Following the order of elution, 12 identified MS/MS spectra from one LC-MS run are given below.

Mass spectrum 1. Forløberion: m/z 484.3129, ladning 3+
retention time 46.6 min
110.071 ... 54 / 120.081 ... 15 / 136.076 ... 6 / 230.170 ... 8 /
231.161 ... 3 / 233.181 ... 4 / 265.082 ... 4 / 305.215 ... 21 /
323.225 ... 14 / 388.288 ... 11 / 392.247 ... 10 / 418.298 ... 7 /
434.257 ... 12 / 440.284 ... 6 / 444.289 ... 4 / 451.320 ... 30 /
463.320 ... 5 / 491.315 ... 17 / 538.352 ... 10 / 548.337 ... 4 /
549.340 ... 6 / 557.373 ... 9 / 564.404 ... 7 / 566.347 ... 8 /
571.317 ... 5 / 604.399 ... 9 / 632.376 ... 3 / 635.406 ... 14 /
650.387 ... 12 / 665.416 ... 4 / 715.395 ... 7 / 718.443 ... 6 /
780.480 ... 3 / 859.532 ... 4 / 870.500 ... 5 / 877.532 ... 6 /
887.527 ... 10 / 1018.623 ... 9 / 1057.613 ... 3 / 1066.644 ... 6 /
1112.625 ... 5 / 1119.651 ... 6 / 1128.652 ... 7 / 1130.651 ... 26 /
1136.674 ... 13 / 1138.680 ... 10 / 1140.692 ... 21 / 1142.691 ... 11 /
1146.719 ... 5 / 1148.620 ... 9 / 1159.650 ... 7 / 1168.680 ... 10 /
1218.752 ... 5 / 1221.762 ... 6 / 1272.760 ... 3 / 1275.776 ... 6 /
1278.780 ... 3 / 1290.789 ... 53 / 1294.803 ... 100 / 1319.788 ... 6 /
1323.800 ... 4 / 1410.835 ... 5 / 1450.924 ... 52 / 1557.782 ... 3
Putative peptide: (tmtpro)-RLPSELK(tmtpro) [0.90]
Cleavages seen: 5 of 6; Protein: RNA polymerase III subunit GL (Polr3gl, A0ABK0LKL7); Measured neutral mass: 1449.917 Da
Annotated peaks: 231.161 b1^2+ | 305.215 intact tag | 451.320 y1 | 557.373 b2-NH3 | 564.404 y2 | 780.480 y4 | 859.532 a5 | 870.500 b5-NH3 | 877.532 y5 | 887.527 b5 | 1450.924 parent

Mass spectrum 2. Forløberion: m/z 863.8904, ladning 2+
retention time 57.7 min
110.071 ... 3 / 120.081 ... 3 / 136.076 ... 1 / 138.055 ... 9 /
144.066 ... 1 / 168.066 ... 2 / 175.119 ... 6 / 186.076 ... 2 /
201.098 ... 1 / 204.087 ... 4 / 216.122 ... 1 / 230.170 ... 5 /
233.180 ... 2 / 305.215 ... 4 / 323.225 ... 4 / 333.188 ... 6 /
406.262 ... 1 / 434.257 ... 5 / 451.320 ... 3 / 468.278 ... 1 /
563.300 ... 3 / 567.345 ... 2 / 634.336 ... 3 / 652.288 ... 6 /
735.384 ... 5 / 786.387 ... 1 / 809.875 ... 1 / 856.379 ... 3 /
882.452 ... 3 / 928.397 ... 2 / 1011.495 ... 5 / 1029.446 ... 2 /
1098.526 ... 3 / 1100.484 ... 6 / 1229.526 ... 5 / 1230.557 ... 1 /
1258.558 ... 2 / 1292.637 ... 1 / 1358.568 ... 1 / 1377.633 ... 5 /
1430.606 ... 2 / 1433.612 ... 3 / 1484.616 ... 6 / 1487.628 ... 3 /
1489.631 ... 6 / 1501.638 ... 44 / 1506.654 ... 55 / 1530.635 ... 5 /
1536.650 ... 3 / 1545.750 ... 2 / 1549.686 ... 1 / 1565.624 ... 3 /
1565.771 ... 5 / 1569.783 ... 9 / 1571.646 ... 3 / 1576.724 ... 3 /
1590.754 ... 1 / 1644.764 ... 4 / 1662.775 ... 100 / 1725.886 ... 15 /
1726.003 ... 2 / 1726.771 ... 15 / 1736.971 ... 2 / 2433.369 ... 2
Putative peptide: (tmtpro)-EEATFESC(cam)FM(ox)R [0.90]
Cleavages seen: 9 of 10; Protein: Synaptotagmin-12 (Syt12, P97610); Measured neutral mass: 1725.766 Da
Annotated peaks: 120.081 imm(F) | 175.119 y1 | 305.215 intact tag | 406.262 a1 | 434.257 b1 | 563.300 b2 | 634.336 b3 | 652.288 y5-CH4SO | 735.384 b4 | 882.452 b5 | 928.397 y7-CH4SO | 1011.495 b6 | 1029.446 y8-CH4SO | 1098.526 b7 | 1100.484 y9-CH4SO | 1229.526 y10-CH4SO | 1230.557 a8 | 1258.558 b8 | 1726.771 parent

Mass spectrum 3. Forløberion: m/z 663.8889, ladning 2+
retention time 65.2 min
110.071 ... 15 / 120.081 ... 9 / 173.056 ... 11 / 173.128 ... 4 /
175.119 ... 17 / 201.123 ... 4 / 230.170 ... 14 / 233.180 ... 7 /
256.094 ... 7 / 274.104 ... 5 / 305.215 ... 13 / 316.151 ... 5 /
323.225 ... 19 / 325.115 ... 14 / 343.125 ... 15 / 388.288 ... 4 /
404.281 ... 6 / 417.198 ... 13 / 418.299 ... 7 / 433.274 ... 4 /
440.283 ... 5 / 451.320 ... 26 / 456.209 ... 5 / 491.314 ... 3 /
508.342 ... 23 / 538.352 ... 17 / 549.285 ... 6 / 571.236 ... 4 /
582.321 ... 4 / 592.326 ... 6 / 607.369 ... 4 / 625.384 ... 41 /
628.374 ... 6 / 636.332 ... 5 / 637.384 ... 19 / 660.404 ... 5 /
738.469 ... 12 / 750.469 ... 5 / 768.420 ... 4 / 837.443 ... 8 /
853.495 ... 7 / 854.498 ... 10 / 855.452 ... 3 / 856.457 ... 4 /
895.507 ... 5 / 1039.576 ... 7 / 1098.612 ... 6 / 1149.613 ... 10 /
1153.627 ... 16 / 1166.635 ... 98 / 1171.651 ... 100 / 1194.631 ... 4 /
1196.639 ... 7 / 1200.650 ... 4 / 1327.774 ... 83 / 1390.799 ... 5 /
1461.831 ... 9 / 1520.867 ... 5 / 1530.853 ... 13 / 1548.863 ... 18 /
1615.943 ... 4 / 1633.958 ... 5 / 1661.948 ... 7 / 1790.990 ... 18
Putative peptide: (tmtpro)-QSFTSLALR [0.90]
Cleavages seen: 6 of 8; Measured neutral mass: 1325.763 Da
Annotated peaks: 120.081 imm(F) | 175.119 y1 | 305.215 intact tag | 433.274 b1 | 660.404 y6 | 768.420 b4 | 837.443 b5-H2O | 855.452 b5 | 1039.576 b7

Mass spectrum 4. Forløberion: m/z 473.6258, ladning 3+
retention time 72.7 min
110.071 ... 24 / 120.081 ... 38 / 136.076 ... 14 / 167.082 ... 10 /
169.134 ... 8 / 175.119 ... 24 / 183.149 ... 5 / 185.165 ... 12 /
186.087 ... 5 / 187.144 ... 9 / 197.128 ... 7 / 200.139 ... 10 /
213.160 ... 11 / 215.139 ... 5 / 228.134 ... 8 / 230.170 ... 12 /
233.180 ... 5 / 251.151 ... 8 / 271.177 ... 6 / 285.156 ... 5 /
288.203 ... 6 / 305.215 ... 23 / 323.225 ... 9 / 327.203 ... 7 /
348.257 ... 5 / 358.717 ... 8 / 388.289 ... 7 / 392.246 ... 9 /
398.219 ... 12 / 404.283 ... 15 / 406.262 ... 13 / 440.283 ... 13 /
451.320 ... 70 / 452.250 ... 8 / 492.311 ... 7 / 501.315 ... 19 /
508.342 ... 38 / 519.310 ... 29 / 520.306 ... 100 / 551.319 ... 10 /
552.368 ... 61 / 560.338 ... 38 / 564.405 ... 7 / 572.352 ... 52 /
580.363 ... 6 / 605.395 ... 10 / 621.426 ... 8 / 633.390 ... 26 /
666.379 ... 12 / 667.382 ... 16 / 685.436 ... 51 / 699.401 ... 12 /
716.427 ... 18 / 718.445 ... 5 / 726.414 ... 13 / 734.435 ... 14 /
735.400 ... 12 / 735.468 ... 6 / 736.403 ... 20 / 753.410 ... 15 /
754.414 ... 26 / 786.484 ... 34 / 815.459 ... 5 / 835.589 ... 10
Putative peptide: (tmtpro)-TNITLANVIR [0.99]
Cleavages seen: 8 of 9; Protein: Wiskott-Aldrich syndrome protein family member (Wasf2, Q5FWU0); Measured neutral mass: 1417.856 Da
Annotated peaks: 175.119 y1 | 271.177 y2-NH3 | 285.156 ANV internal | 288.203 y2 | 305.215 intact tag | 327.203 NVI internal | 406.262 b1 | 492.311 a2 | 501.315 y4 | 520.306 b2 | 572.352 y5 | 605.395 a3 | 633.390 b3 | 685.436 y6 | 716.427 b4-H2O | 734.435 b4 | 786.484 y7

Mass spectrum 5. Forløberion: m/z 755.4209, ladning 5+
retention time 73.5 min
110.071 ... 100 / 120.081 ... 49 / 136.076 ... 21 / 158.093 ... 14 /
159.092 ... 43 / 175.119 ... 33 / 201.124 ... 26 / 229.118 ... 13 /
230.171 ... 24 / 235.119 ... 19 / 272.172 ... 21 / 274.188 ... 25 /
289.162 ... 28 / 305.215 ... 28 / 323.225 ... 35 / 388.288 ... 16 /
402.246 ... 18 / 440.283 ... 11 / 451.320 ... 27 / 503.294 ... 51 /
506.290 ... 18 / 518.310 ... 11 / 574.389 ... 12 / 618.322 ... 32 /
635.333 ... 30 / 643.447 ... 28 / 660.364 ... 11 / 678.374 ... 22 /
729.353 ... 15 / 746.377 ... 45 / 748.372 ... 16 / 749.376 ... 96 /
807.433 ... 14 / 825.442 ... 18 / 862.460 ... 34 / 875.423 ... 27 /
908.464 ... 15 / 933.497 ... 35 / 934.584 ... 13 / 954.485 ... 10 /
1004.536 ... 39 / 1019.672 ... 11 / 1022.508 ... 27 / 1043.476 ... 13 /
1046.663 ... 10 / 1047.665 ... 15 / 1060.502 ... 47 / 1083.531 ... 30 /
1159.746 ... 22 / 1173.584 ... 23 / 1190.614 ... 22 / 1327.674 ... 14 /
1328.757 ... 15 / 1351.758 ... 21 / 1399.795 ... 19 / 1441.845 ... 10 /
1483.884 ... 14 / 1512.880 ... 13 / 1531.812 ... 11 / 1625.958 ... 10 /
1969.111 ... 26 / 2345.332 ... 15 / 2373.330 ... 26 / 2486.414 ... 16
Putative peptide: (tmtpro)-GSGENLAAWHPIK(tmtpro)PHGILILGQEQDTLGGR [0.99]
Cleavages seen: 17 of 29; Protein: Neuronal pentraxin receptor (Nptxr, O35764); Measured neutral mass: 3772.068 Da
Annotated peaks: 110.071 imm(H) | 158.093 y1-NH3 | 159.092 imm(W) | 175.119 y1 | 235.119 HP internal | 289.162 y3 | 305.215 intact tag | 402.246 y4 | 503.294 y5 | 506.290 b3 | 518.310 PHGIL internal | 618.322 y6 | 635.333 b4 | 643.447 PIK(tmtpro) internal | 729.353 y7-NH3 | 746.377 y7 | 749.376 b5 | 862.460 b6 | 875.423 y8 | 933.497 b7 | 934.584 PIK(tmtpro)PHG internal | 1004.536 b8 | 1043.476 y10-NH3 | 1060.502 y10 | 1173.584 y11 | 1190.614 b9 | 1327.674 b10

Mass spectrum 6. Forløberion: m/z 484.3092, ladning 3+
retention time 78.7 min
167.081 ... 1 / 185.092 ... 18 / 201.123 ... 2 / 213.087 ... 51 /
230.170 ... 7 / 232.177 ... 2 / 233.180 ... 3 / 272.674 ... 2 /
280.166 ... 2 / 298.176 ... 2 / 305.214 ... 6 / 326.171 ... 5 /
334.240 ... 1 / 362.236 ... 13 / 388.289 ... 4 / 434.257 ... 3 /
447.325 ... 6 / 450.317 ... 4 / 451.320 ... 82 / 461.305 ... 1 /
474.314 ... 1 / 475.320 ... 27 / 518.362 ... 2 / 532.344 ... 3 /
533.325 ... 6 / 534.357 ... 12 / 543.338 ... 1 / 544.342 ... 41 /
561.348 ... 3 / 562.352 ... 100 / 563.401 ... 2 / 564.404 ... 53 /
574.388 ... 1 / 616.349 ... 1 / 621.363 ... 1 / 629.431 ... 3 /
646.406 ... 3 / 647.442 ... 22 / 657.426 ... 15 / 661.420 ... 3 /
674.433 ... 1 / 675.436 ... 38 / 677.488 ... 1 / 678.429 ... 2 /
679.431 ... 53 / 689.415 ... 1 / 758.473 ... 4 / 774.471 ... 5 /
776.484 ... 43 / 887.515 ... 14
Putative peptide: (tmtpro)-GLSLPDIK(tmtpro) [0.99]
Cleavages seen: 7 of 7; Protein: Regulator of G-protein signaling 14 (Rgs14, O08773); Measured neutral mass: 1449.906 Da
Annotated peaks: 185.092 PD-CO internal | 201.123 LS internal | 213.087 PD internal | 280.166 SLP-H2O internal | 298.176 SLP internal | 305.214 intact tag | 326.171 LPD internal | 334.240 a1 | 362.236 b1 | 447.325 a2 | 451.320 y1 | 475.320 b2 | 534.357 a3 | 544.342 b3-H2O | 562.352 b3 | 564.404 y2 | 647.442 a4 | 657.426 b4-H2O | 661.420 y3-H2O | 675.436 b4 | 679.431 y3 | 758.473 y4-H2O | 776.484 y4 | 887.515 b6

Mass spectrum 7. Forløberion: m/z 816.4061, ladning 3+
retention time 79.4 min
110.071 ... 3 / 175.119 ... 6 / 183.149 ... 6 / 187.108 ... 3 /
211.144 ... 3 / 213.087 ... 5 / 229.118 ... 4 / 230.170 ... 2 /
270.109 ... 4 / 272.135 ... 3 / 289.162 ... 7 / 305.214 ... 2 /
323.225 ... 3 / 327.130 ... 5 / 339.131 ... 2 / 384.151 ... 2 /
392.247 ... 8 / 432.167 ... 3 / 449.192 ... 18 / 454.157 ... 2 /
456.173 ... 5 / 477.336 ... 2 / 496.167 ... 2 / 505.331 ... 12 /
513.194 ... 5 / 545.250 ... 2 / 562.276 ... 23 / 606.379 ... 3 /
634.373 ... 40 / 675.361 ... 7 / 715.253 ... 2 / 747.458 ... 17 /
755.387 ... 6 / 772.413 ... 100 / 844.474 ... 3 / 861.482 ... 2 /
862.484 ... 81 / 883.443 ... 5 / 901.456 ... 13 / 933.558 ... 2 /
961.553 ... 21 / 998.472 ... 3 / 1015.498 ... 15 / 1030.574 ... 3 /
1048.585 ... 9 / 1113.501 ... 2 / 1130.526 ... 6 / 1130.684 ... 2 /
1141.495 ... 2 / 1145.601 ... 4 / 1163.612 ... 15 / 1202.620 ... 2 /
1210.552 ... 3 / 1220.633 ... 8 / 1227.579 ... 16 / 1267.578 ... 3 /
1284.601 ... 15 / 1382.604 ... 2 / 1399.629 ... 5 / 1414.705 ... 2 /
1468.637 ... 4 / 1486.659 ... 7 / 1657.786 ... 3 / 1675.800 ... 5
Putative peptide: (tmtpro)-SIELDVSDGPDNEPILC(cam)NR [0.99]
Cleavages seen: 18 of 18; Protein: Inactive phospholipase C-like protein 1 (Plcl1, Q62688); Measured neutral mass: 2446.196 Da
Annotated peaks: 175.119 y1 | 183.149 PI-CO internal | 187.108 VS internal | 211.144 PI internal | 213.087 PD internal | 229.118 LD internal | 270.109 DGP internal | 272.135 y2-NH3 | 289.162 y2 | 305.214 intact tag | 327.130 PDN internal | 384.151 GPDN internal | 392.247 b1 | 432.167 y3-NH3 | 449.192 y3 | 456.173 PDNE internal | 477.336 a2 | 505.331 b2 | 545.250 y4-NH3 | 562.276 y4 | 606.379 a3 | 634.373 b3 | 675.361 y5 | 747.458 b4 | 755.387 y6-NH3 | 772.413 y6 | 844.474 b5-H2O | 862.484 b5 | 883.443 y7-H2O | 901.456 y7 | 933.558 a6 | 961.553 b6 | 998.472 y8-NH3 | 1015.498 y8 | 1030.574 b7-H2O | 1048.585 b7 | 1113.501 y9-NH3 | 1130.526 y9 | 1145.601 b8-H2O | 1163.612 b8 | 1202.620 b9-H2O | 1210.552 y10-NH3 | 1220.633 b9 | 1227.579 y10 | 1267.578 y11-NH3 | 1284.601 y11 | 1382.604 y12-NH3 | 1399.629 y12 | 1414.705 b11-H2O | 1468.637 y13-H2O | 1486.659 y13 | 1657.786 b13-H2O | 1675.800 b13

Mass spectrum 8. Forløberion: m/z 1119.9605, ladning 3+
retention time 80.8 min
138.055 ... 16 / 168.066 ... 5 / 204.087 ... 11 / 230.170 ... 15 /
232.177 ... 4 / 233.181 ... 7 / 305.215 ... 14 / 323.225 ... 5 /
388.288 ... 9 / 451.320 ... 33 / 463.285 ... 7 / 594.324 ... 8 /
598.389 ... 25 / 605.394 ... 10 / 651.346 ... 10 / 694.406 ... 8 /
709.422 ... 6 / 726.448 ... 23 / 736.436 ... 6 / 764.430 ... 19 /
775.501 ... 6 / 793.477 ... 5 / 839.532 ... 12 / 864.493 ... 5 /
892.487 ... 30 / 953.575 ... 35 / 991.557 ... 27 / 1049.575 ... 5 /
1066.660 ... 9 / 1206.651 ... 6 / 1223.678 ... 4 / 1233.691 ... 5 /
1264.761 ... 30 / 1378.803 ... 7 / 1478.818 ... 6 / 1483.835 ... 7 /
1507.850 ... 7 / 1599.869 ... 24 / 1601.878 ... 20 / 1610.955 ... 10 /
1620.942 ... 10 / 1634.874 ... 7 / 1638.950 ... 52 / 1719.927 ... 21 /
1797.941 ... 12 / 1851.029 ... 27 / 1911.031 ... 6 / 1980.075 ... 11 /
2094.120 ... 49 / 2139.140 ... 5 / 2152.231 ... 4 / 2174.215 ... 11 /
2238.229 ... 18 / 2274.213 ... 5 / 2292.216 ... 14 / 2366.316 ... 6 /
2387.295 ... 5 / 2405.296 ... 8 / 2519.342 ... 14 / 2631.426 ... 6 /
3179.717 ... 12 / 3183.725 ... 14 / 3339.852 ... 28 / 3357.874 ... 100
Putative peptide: (tmtpro)-GTMGLQVGASK(tmtpro)PDENPTINLQFK(tmtpro) [0.99]
Cleavages seen: 17 of 22; Protein: AP-3 complex subunit mu-2 (Ap3m2, P53678); Measured neutral mass: 3356.860 Da
Annotated peaks: 305.215 intact tag | 451.320 y1 | 463.285 b2 | 594.324 b3 | 598.389 y2 | 651.346 b4 | 709.422 y3-NH3 | 726.448 y3 | 736.436 a5 | 764.430 b5 | 839.532 y4 | 864.493 a6 | 892.487 b6 | 953.575 y5 | 991.557 b7 | 1066.660 y6 | 1206.651 b10 | 1233.691 y17^2+ | 1264.761 y8 | 1378.803 y9 | 1507.850 y10 | 1610.955 a11 | 1620.942 b11-H2O | 1638.950 b11 | 1719.927 y12 | 1851.029 b13 | 1980.075 b14 | 2094.120 b15 | 2152.231 y13 | 2274.213 b17-H2O | 2292.216 b17 | 2387.295 b18-H2O | 2405.296 b18 | 2519.342 b19 | 3357.874 parent

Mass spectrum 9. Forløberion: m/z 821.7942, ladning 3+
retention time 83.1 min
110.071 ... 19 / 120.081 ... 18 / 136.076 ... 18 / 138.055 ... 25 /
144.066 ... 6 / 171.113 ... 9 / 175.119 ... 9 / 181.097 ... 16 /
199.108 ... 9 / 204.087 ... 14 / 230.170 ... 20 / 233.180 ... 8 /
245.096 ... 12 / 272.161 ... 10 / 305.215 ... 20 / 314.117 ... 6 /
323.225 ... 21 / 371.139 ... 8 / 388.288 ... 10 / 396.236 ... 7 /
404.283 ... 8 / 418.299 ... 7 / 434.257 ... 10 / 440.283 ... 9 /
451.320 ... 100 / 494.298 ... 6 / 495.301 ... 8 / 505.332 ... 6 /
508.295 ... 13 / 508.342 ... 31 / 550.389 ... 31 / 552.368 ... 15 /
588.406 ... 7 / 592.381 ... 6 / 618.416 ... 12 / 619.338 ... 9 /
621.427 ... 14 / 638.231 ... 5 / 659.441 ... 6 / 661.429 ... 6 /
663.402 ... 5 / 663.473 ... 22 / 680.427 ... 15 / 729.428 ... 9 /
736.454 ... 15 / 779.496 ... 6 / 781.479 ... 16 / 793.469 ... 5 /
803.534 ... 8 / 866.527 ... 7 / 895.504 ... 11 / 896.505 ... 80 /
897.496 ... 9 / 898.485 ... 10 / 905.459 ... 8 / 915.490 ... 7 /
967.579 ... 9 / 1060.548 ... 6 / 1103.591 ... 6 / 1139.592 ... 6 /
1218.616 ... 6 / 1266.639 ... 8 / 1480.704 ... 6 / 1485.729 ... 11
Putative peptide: (tmtpro)-VTLYDPM(ox)SGVLTSVQTK(tmtpro) [0.99]
Cleavages seen: 11 of 16; Measured neutral mass: 2462.361 Da
Annotated peaks: 136.076 imm(Y) | 305.215 intact tag | 404.283 b1 | 451.320 y1 | 505.332 b2 | 552.368 y2 | 618.416 b3 | 663.402 y3-NH3 | 680.427 y3 | 779.496 y4 | 781.479 b4 | 866.527 y5 | 896.505 b5 | 967.579 y6 | 1266.639 b9-H2O

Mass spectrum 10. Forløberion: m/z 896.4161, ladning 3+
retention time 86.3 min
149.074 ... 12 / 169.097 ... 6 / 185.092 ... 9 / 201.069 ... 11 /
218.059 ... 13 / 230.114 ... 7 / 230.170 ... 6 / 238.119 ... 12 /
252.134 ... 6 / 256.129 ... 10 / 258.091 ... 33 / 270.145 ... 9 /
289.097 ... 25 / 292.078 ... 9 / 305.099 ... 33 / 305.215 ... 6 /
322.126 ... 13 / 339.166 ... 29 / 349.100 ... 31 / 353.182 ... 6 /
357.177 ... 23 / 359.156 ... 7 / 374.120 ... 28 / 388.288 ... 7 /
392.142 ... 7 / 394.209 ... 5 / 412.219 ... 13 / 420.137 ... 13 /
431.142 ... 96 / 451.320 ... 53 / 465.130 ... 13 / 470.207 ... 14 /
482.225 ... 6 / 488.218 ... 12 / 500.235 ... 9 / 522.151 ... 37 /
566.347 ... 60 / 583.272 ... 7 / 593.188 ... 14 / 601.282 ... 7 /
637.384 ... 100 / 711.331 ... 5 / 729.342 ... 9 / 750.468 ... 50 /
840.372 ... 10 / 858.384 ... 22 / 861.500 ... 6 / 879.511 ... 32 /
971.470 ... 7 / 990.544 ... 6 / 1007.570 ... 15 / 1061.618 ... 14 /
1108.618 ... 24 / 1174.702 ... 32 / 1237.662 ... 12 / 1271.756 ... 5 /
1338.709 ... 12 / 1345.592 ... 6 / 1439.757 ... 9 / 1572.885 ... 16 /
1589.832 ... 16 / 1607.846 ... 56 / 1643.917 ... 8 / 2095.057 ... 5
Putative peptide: (ac)-MMC(cam)GAPSATMPATTETQEIADK(tmtpro) [0.99]
Cleavages seen: 15 of 21; Protein: Cystatin-B (Cstb, P01041); Measured neutral mass: 2686.226 Da
Annotated peaks: 169.097 AP internal | 185.092 PS internal | 218.059 C(cam)G internal | 230.114 TQ internal | 238.119 APS-H2O internal | 252.134 PAT-H2O internal | 256.129 APS internal | 270.145 PAT internal | 289.097 C(cam)GA internal | 292.078 MC(cam) internal | 305.099 b2 | 305.215 intact tag | 349.100 MC(cam)G internal | 357.177 PSAT internal | 359.156 ETQ internal | 420.137 MC(cam)GA internal | 451.320 y1 | 465.130 b3 | 488.218 PSATM internal | 500.235 PATTE internal | 522.151 b4 | 566.347 y2 | 593.188 b5 | 601.282 PATTET internal | 637.384 y3 | 750.468 y4 | 861.500 y5-H2O | 879.511 y5 | 990.544 y6-NH3 | 1007.570 y6 | 1108.618 y7 | 1237.662 y8 | 1338.709 y9 | 1439.757 y10 | 1589.832 y12-H2O | 1607.846 y12 | 2095.057 y17

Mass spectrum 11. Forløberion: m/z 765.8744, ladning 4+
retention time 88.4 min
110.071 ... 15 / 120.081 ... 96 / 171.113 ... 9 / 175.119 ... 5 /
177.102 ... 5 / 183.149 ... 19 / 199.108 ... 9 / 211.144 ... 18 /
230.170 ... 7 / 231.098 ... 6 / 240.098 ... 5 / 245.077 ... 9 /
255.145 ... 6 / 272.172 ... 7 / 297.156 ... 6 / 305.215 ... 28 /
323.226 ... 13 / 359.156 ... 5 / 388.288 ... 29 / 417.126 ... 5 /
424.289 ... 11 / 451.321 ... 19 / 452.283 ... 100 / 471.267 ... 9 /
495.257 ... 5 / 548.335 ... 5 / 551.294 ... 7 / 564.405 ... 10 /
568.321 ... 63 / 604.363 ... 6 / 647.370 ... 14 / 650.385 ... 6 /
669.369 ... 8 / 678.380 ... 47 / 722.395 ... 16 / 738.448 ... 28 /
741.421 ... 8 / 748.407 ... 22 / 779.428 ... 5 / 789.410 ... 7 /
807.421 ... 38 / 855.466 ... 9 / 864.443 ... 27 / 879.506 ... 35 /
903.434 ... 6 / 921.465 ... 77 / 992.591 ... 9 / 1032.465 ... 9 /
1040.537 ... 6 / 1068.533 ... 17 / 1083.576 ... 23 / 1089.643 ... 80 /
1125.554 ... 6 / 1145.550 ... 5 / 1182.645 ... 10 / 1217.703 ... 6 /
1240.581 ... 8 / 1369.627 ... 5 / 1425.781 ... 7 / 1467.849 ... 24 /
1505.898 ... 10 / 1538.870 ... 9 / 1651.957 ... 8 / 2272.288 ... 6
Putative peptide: (tmtpro)-FPEEGGFGDEDETEQPLLPTPGAAPR [0.99]
Cleavages seen: 18 of 25; Measured neutral mass: 3059.468 Da
Annotated peaks: 120.081 imm(F) | 171.113 PT-CO internal | 175.119 y1 | 183.149 PL-CO internal | 199.108 PT internal | 211.144 PL internal | 231.098 ET internal | 245.077 DE internal | 255.145 y2-NH3 | 272.172 y2 | 297.156 PGAA internal | 305.215 intact tag | 359.156 TEQ internal | 417.126 GDED internal | 424.289 a1 | 452.283 b1 | 471.267 y5 | 495.257 PTPGAA internal | 551.294 y6-NH3 | 568.321 y6 | 650.385 a3 | 669.369 y7 | 678.380 b3 | 748.407 y8-H2O | 779.428 a4 | 789.410 b4-H2O | 807.421 b4 | 864.443 b5 | 879.506 y9 | 921.465 b6 | 992.591 y10 | 1040.537 a7 | 1068.533 b7 | 1089.643 y11 | 1125.554 b8 | 1217.703 y12 | 1240.581 b9 | 1369.627 b10

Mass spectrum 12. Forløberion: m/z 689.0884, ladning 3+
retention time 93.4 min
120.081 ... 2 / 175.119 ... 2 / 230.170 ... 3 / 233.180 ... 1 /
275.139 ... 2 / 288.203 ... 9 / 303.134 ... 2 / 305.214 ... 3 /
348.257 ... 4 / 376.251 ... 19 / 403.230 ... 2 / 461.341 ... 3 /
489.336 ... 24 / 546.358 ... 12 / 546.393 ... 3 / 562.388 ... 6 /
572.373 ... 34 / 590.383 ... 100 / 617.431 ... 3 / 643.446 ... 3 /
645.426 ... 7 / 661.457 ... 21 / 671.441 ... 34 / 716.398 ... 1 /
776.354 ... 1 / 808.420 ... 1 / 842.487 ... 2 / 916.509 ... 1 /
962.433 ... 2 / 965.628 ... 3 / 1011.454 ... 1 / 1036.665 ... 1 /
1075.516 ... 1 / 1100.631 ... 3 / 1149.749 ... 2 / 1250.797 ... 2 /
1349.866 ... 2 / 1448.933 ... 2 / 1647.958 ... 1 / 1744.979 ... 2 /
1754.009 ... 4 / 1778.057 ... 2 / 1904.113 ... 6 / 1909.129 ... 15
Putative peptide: (tmtpro)-LK(tmtpro)DALTVVVDDLR [0.90]
Cleavages seen: 10 of 12; Measured neutral mass: 2064.243 Da
Annotated peaks: 175.119 y1 | 288.203 y2 | 305.214 intact tag | 403.230 y3 | 716.398 y6 | 916.509 y8 | 965.628 b3 | 1036.665 b4 | 1100.631 y10 | 1149.749 b5 | 1250.797 b6 | 1349.866 b7 | 1448.933 b8 | 1647.958 y12 | 1778.057 b11

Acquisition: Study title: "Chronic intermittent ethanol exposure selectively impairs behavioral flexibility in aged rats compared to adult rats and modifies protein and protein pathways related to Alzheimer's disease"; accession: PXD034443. The sample originates from Rattus norvegicus. The sample: material: hippocampus; time: young adult (8 weeks old at start); tmt mix: ethanol gavage and water gavage rats; fraction: 11. Digestion enzyme: trypsin. Data acquired on Q Exactive HF.